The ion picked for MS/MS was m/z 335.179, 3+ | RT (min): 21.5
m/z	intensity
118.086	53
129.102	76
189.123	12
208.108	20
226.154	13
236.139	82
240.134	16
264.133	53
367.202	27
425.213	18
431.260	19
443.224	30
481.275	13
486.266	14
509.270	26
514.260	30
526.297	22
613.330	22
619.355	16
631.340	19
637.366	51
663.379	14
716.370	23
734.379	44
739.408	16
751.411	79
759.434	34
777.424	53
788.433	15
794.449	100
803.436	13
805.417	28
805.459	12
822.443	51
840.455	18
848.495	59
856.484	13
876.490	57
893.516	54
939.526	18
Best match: M[Oxidation]PKAEKNAV, 90%
Calculated monoisotopic mass: 1002.5168 Da | Share of listed intensity explained: 28% | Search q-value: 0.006 | From protein: Inosine triphosphate pyrophosphatase (ITPA, Q9BY32)
Fragment matches: {"118.086": "y1", "189.123": "y2", "431.260": "y4", "631.340": "y6", "759.434": "y7", "856.484": "y8", "613.330": "y6-18", "509.270": "b5-64", "637.366": "b6-64", "751.411": "b7-64", "822.443": "b8-64"}

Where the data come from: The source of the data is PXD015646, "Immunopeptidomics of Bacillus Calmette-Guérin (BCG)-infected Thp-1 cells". The sample: organism: Homo sapiens infected with Mycobacterium bovis BCG; strain: THP-1; material: macrophage-like cells (PMA-differentiated); treatment: infection with BCG-GFP; extract: HLA class I-bound peptides (W6/32 immunoprecipitation); fraction: pooled even HPLC fractions. The peptides were not produced by a protease digestion step. Acquired on Orbitrap Fusion Lumos.